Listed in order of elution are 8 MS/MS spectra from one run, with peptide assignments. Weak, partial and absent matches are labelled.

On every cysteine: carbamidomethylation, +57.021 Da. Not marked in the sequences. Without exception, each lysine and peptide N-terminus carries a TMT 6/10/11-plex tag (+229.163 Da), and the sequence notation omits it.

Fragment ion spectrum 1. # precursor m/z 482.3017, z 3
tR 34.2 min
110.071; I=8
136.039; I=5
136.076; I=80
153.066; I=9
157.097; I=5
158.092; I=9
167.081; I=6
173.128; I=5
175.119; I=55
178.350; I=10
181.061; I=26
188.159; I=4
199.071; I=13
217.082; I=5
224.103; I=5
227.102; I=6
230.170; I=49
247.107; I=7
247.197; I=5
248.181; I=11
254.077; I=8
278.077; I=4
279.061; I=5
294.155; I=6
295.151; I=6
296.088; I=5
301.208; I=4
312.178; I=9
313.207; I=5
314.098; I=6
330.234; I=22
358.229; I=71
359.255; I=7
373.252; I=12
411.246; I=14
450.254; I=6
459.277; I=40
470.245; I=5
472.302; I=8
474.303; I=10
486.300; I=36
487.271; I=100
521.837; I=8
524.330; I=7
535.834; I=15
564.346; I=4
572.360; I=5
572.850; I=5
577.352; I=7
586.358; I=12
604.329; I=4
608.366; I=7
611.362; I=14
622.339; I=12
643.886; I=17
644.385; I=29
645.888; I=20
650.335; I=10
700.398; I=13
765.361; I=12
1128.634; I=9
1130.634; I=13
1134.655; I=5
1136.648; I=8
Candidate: ASKPEVTVR 98%
Peak labels:
y1: 175.12
y4: 474.30
y6: 700.40
y8++: 572.85
b1: 301.21
b3++: 373.25
b5++: 486.30
b6++: 535.83
b7++: 586.36
y1-NH3: 158.09
b7-H2O++: 577.35
intact tag: 230.17

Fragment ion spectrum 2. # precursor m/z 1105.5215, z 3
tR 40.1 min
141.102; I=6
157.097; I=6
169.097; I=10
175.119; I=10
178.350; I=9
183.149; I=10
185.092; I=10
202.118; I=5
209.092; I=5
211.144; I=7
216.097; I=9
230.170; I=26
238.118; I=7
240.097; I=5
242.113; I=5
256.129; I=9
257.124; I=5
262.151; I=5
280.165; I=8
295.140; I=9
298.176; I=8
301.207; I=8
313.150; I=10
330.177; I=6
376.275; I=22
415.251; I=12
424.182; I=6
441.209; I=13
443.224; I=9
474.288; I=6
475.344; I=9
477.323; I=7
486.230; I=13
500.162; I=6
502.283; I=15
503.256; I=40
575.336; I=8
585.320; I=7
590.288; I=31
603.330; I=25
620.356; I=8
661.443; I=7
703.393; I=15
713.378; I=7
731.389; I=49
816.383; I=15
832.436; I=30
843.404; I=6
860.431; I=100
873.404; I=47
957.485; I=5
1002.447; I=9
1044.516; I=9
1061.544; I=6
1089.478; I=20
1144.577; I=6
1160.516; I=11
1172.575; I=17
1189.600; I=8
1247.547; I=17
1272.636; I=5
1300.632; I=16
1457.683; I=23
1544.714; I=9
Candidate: ANSTQEPSQQPASSGASPLSASEGPESPGSSR 99%
Peak labels:
y1: 175.12
y2: 262.15
y5: 503.26
y6: 590.29
y8: 816.38
y9: 873.40
y10: 1002.45
y11: 1089.48
y12: 1160.52
y13: 1247.55
y15: 1457.68
y16: 1544.71
b1: 301.21
b2: 415.25
b3: 502.28
b4: 603.33
b5: 731.39
b6: 860.43
b7: 957.49
b8: 1044.52
b9: 1172.58
b10: 1300.63
y5-NH3: 486.23
b4-H2O: 585.32
b5-H2O: 713.38
b6-NH3: 843.40
a3: 474.29
a4: 575.34
a5: 703.39
a6: 832.44
a9: 1144.58
a10: 1272.64
internal-PA-CO: 141.10
internal-PS-CO: 157.10
internal-PA: 169.10
internal-PL-CO: 183.15
internal-PS: 185.09
internal-PL: 211.14
internal-SQ: 216.10
internal-PAS-H2O: 238.12
internal-SPG: 242.11
internal-PAS: 256.13
internal-QQ: 257.12
internal-SPL-H2O: 280.17
internal-PSQ-H2O: 295.14
internal-SPL: 298.18
internal-PSQ: 313.15
internal-PSQQ: 441.21
intact tag: 230.17

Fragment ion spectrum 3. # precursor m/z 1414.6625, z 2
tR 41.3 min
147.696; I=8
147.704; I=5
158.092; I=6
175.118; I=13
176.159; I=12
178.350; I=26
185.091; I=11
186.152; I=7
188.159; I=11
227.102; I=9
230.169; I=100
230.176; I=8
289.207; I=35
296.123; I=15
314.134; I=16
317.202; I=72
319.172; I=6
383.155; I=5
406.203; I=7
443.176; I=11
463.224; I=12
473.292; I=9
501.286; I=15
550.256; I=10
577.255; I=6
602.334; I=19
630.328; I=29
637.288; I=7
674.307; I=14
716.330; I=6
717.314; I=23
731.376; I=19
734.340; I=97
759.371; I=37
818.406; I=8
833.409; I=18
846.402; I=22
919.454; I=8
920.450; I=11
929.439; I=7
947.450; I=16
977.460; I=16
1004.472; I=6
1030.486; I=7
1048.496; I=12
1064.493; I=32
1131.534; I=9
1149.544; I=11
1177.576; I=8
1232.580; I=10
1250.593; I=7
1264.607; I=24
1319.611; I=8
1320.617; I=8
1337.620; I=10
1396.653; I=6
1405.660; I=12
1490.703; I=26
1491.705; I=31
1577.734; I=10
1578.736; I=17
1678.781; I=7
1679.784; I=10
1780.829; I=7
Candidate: SPSEESTTTTSPESISGSVPSSGSSGR as its M+1 isotope 99%
Peak labels:
y1: 175.12
y3: 319.17
y4: 406.20
y5: 463.22
y6: 550.26
y7: 637.29
y8: 734.34
y9: 833.41
y11: 977.46
y12: 1064.49
y13: 1177.58
y14: 1264.61
y16: 1490.70
y17: 1577.73
y18: 1678.78
b1: 317.20
b3: 501.29
b4: 630.33
b5: 759.37
b6: 846.40
b7: 947.45
b8: 1048.50
b9: 1149.54
b10: 1250.59
b11: 1337.62
y1-NH3: 158.09
y8-H2O: 716.33
y8-NH3: 717.31
b7-H2O: 929.44
b8-H2O: 1030.49
b9-H2O: 1131.53
b10-H2O: 1232.58
b11-H2O: 1319.61
a1: 289.21
a3: 473.29
a4: 602.33
a5: 731.38
a6: 818.41
a7: 919.45
precursor-NH3++: 1405.66
internal-PS: 185.09
internal-PE: 227.10
internal-PSE-H2O: 296.12
internal-PSE: 314.13
internal-PSEE: 443.18
intact tag: 230.17
a7 M+1: 920.45
b11-H2O M+1: 1320.62
y16 M+1: 1491.71
y17 M+1: 1578.74
y18 M+1: 1679.78

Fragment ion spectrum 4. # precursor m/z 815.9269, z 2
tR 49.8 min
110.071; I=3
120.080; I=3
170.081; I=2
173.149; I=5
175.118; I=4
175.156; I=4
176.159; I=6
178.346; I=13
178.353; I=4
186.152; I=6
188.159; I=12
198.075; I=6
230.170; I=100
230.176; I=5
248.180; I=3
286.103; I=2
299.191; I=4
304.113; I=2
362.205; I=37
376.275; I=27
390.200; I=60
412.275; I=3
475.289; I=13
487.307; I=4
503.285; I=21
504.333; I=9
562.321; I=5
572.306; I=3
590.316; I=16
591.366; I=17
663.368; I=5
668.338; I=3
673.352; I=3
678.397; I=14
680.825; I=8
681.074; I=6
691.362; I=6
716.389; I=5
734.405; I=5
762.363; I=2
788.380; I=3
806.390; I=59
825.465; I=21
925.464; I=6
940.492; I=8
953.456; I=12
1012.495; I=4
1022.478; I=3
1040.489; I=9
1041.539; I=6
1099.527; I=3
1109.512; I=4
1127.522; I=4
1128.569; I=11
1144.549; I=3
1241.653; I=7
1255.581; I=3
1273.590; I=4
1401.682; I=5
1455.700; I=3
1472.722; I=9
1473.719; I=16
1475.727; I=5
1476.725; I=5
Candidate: CLSTDFSSQK 99%
Peak labels:
y1: 376.28
y2: 504.33
y3: 591.37
y4: 678.40
y5: 825.47
y6: 940.49
y7: 1041.54
y8: 1128.57
y9: 1241.65
b1: 390.20
b2: 503.29
b3: 590.32
b4: 691.36
b5: 806.39
b6: 953.46
b7: 1040.49
b8: 1127.52
b9: 1255.58
y2-NH3: 487.31
b3-H2O: 572.31
b4-H2O: 673.35
b5-H2O: 788.38
b7-H2O: 1022.48
b8-H2O: 1109.51
a1: 362.21
a2: 475.29
a3: 562.32
a4: 663.37
a6: 925.46
a7: 1012.50
a8: 1099.53
internal-STD-H2O: 286.10
internal-STD: 304.11
F immonium: 120.08
intact tag: 230.17

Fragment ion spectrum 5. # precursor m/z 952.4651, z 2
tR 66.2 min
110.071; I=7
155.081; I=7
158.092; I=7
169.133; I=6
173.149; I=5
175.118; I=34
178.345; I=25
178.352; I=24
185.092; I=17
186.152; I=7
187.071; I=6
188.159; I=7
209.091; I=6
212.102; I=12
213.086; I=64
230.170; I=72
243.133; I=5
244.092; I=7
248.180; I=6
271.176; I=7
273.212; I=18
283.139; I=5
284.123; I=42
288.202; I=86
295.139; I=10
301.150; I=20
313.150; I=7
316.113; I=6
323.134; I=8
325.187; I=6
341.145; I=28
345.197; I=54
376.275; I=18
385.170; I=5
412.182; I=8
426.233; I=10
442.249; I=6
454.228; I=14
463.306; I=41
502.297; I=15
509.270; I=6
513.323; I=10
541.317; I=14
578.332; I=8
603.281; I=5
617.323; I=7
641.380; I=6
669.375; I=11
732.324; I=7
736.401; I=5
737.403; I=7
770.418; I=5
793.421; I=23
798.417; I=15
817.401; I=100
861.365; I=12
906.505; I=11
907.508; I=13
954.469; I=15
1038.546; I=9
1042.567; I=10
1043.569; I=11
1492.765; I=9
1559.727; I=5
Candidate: DEEEEPPSMTQLLR as its M+1 isotope 55%; else DEEEEPPSMTQ[Deamidated]LLR 5%; else none of these 40%
Peak labels (top candidate):
y1: 175.12
y2: 288.20
y9: 1042.57
b1: 345.20
b3: 603.28
b4: 732.32
b5: 861.37
y1-NH3: 158.09
y2-NH3: 271.18
intact tag: 230.17
y9 M+1: 1043.57

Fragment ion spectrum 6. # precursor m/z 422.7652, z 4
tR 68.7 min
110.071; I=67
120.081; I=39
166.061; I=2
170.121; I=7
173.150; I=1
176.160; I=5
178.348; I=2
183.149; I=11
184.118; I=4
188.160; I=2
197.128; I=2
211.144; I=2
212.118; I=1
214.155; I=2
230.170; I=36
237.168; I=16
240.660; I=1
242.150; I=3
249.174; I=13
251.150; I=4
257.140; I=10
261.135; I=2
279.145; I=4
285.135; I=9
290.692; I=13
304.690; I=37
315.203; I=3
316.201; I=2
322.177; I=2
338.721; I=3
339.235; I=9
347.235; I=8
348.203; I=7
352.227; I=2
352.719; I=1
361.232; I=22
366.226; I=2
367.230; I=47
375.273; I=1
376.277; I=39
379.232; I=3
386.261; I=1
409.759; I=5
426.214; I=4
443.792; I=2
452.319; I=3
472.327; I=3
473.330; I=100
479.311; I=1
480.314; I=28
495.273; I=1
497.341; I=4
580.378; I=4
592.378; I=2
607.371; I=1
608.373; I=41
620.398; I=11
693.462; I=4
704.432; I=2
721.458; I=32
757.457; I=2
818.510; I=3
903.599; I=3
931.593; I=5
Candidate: HLQIPIHFPK 99%
Peak labels:
y1: 376.28
y2: 473.33
y2++: 237.17
y3: 620.40
y4: 757.46
y4++: 379.23
b1: 367.23
b1++: 184.12
b2: 480.31
b2++: 240.66
b3: 608.37
b3++: 304.69
b4: 721.46
b4++: 361.23
b5: 818.51
b5++: 409.76
b6: 931.59
b4-NH3: 704.43
b4-H2O++: 352.23
b4-NH3++: 352.72
a1: 339.24
a2: 452.32
a3: 580.38
a4: 693.46
a6: 903.60
internal-IP-CO: 183.15
internal-IP: 211.14
internal-LQ-CO: 214.16
internal-LQ: 242.15
internal-IH: 251.15
internal-HF-CO: 257.14
internal-HF: 285.14
internal-PIH: 348.20
internal-PIHF: 495.27
H immonium: 110.07
F immonium: 120.08
intact tag: 230.17

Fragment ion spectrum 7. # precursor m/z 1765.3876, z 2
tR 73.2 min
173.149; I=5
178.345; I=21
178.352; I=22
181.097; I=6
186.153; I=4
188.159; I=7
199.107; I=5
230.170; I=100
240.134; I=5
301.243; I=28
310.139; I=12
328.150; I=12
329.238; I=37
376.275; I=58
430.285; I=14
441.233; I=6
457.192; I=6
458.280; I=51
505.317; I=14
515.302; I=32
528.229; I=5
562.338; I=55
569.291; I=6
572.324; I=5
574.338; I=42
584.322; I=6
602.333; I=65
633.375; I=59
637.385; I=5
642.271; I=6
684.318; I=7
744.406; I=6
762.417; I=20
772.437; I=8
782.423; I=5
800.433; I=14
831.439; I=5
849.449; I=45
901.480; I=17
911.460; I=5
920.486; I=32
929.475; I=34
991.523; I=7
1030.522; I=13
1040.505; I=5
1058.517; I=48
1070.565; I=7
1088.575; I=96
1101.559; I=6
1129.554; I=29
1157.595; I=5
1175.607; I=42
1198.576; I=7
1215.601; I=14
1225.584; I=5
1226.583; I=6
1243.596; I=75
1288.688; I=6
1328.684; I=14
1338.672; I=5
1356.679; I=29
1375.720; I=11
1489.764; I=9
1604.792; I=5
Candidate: VEGSPTEEANLPTELQDNSLSPAASEAGEK as its M+1 isotope 98%
Peak labels:
y1: 376.28
y2: 505.32
y3: 562.34
y4: 633.38
y5: 762.42
y6: 849.45
y7: 920.49
y8: 991.52
y9: 1088.58
y10: 1175.61
y11: 1288.69
y12: 1375.72
y13: 1489.76
y14: 1604.79
b1: 329.24
b2: 458.28
b3: 515.30
b4: 602.33
b6: 800.43
b7: 929.48
b8: 1058.52
b9: 1129.55
b10: 1243.60
b11: 1356.68
y5-H2O: 744.41
y6-H2O: 831.44
y9-H2O: 1070.57
y10-H2O: 1157.60
b4-H2O: 584.32
b6-H2O: 782.42
b7-H2O: 911.46
b8-H2O: 1040.51
b10-H2O: 1225.58
b11-H2O: 1338.67
a1: 301.24
a2: 430.29
a4: 574.34
a6: 772.44
a7: 901.48
a8: 1030.52
a9: 1101.56
a10: 1215.60
a11: 1328.68
internal-PT-H2O: 181.10
internal-PT: 199.11
internal-PAA: 240.13
internal-PTE-H2O: 310.14
internal-PTE: 328.15
internal-LPTE: 441.23
internal-PTEE: 457.19
internal-PTEEA: 528.23
internal-PTELQ: 569.29
internal-PTEEAN: 642.27
internal-PTELQD: 684.32
intact tag: 230.17
b10-H2O M+1: 1226.58

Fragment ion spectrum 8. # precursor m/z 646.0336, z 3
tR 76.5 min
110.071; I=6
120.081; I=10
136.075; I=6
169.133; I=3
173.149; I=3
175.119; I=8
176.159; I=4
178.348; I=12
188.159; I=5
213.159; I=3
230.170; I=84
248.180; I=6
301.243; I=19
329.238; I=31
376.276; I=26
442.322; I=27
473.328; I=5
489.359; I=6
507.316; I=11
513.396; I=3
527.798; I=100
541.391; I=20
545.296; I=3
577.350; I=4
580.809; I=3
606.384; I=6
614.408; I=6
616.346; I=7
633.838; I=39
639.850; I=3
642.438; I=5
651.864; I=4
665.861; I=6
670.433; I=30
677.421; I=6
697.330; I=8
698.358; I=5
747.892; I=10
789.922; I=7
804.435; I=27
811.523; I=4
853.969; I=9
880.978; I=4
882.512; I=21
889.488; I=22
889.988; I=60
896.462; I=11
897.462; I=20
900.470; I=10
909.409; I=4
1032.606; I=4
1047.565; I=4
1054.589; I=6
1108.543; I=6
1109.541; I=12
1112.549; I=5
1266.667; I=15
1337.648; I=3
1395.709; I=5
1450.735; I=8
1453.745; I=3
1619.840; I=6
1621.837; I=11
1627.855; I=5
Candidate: no confident match

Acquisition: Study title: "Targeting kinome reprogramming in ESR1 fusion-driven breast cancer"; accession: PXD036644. The study's record names Homo sapiens and Mus musculus. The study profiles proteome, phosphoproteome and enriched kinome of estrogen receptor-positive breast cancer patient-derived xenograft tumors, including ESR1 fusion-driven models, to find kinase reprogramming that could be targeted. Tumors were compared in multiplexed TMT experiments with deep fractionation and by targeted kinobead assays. Sample details: material: patient-derived xenograft tumor; clinical group: ER-positive breast cancer; fraction: 05. The sample was digested using trypsin. Acquisition details: instrument LTQ Orbitrap, fragmentation HCD.